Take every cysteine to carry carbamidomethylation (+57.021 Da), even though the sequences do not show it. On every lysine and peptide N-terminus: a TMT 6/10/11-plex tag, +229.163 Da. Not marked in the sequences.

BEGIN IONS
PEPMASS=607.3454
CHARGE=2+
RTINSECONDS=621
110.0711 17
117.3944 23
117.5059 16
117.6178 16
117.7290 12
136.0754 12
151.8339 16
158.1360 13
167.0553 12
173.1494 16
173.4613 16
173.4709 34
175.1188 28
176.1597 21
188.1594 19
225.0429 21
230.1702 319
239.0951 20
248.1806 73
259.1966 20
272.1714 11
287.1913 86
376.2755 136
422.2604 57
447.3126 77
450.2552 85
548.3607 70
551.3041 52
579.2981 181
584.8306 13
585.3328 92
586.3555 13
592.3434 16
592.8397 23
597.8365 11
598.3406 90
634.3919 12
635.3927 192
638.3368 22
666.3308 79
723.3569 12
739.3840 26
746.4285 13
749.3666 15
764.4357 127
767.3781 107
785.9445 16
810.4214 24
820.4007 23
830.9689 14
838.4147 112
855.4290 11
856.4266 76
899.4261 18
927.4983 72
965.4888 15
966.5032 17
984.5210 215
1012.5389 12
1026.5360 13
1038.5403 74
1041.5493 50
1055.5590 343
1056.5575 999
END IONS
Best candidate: GYESTAK (confidence 99%)
Calculated monoisotopic mass: 1212.6756 Da
Error: +0.5 ppm
Explained intensity: 45%
From protein: Glucoamylase (CTHT_0002240, G0RZA2)
Location: 213-219
Organism: Chaetomium thermophilum
Neutral mass: 1212.676 Da
Cleavage: one end was not made by the enzyme
Residues the ladder does not order: none
Peaks accounted for: y1 = 376.28; y2 = 447.31; y3 = 548.36; y4 = 635.39; y5 = 764.44; y6 = 927.50; b1 = 287.19; b2 = 450.26; b3 = 579.30; b4 = 666.33; b5 = 767.38; b6 = 838.41; y5-H2O = 746.43; b5-H2O = 749.37; b6-H2O = 820.40; a1 = 259.20; a2 = 422.26; a3 = 551.30; a4 = 638.34; a5 = 739.38; a6 = 810.42; p-H2O^2 = 598.34; immonium Y = 136.08; tag ion = 230.17

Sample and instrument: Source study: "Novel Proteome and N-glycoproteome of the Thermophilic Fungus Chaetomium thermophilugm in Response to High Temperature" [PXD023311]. The sample was sourced from Thermochaetoides thermophila. The sample: strain: CGMCC 3.17990; material: mycelium; medium: CCM medium; time: 3 days growth; temperature: 30, 50 and 55 °C mixed in one TMT set; fraction: 15. Cleavage enzyme: trypsin. Precursors were fragmented using HCD; instrument: Q Exactive Plus.